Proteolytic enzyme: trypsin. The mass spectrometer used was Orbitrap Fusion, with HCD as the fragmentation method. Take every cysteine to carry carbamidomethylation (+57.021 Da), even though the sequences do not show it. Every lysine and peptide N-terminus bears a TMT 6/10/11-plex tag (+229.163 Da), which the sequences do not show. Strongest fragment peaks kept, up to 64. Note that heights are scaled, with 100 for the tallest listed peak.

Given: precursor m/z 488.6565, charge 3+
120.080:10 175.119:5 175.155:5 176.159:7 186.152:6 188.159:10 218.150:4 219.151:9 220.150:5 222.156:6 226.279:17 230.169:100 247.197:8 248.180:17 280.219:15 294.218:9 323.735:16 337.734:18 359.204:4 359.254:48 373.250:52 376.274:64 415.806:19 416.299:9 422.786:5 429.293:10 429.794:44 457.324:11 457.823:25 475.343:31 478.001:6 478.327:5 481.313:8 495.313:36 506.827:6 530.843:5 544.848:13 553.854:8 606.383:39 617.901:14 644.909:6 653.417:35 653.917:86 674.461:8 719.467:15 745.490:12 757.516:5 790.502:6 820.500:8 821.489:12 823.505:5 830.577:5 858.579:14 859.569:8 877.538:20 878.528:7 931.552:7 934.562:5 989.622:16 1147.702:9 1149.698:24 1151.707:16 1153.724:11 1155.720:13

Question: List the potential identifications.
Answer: KSAIMVK
Assignment confidence: high

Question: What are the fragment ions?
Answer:
| m/z | ion |
|---|---|
| 230.169 | whole tag |
| 294.218 | b1++ |
| 337.734 | b2++ |
| 373.250 | b3++ |
| 376.274 | y1 |
| 429.794 | b4++ |
| 475.343 | y2 |
| 495.313 | b5++ |
| 544.848 | b6++ |
| 606.383 | y3 |
| 674.461 | b2 |
| 719.467 | y4 |
| 745.490 | b3 |
| 790.502 | y5 |
| 858.579 | b4 |
| 877.538 | y6 |
| 989.622 | b5 |

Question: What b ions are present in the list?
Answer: b1, b2, b3, b4, b5 and b6.